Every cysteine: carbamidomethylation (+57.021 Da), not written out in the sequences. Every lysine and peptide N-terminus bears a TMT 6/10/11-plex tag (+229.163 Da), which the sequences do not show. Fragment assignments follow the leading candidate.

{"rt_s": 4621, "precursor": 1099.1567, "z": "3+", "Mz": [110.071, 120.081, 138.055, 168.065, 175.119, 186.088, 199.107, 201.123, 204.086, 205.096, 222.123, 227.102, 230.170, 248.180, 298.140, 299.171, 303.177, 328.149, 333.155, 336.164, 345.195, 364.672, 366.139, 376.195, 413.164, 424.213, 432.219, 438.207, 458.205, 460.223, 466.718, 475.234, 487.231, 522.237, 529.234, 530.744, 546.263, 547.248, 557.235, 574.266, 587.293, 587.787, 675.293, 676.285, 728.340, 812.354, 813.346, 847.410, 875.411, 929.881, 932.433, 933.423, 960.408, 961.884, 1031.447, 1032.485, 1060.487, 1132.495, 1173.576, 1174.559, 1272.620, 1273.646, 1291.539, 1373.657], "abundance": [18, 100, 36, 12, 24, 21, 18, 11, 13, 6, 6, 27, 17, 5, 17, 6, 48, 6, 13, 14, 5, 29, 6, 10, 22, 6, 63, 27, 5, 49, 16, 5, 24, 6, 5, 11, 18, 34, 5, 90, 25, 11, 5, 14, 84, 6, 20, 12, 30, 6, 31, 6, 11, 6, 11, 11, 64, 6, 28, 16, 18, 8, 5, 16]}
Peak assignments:
175.119	y1 +R
303.177	y2 +Q
432.219	y3 +E
547.248	y4 +N[+0.9840]
676.285	y5 +E
813.346	y6 +H
960.408	y7 +F
1031.447	y8 +A
1132.495	y9 +T
961.884	y16^2
345.195	b1 +D
460.223	b2 +D
574.266	b3 +N
728.340	b5 +PG
875.411	b6 +F
932.433	b7 +G
1060.487	b8 +Q
1173.576	b9 +L
1272.620	b10 +V
529.234	y4-18
929.881	y16-64^2
557.235	b3-17
546.263	a3
847.410	a6
186.088	internal-GQ
199.107	internal-TP
201.123	internal-VT
205.096	internal-GF
227.102	internal-PE
298.140	internal-PEA
299.171	internal-GQL
328.149	internal-TPE
333.155	internal-FGQ
413.164	internal-PEAD
487.231	internal-PGFGQ
110.071	imm. H
120.081	imm. F
230.170	cleaved tag
Shortlist: {"DDNPGFGQLVTPEADAM[+15.9949]CTAFHEN[+0.9840]EQR": "90%", "DDNPGFGQLVTP[+15.9949]EADAMCTAFHEN[+0.9840]EQR": "5%"}
Same sequence; the site is what is uncertain.
Modified residues: oxidation on M17 and deamidation on N24
Calculated mass: 3294.4397 Da
Bonds covered: 19 of 26
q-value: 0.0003
Protein match: Albumin (ALB, P49064)
Location: 131-157
Neutral mass: 3294.448 Da

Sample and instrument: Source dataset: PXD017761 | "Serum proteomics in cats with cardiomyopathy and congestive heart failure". The origin of the sample is Felis catus. Recorded for this sample: material: serum. Proteolytic enzyme: trypsin. Instrument for these spectra: Q Exactive.